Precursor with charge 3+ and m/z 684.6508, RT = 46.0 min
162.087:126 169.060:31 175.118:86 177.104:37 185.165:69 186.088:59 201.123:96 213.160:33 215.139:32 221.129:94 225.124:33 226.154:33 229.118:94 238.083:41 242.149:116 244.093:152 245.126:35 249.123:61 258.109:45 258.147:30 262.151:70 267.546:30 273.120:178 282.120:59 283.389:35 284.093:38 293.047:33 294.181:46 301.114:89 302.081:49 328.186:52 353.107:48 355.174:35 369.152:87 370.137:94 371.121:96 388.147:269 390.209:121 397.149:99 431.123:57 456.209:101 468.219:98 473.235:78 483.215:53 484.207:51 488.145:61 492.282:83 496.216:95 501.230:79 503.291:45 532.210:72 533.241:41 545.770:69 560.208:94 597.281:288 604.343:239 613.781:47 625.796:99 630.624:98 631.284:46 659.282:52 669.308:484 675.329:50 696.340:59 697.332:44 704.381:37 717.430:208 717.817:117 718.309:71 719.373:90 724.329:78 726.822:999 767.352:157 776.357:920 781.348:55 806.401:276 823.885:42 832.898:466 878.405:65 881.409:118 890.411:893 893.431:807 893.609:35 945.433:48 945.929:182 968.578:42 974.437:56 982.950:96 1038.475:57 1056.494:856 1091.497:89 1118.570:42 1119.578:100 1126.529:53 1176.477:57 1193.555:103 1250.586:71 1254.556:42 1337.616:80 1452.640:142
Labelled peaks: -
Leading candidate: unidentified
Neutral mass: 2050.931 Da

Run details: Proteolytic enzyme: trypsin. Instrument for these spectra: Orbitrap Fusion Lumos.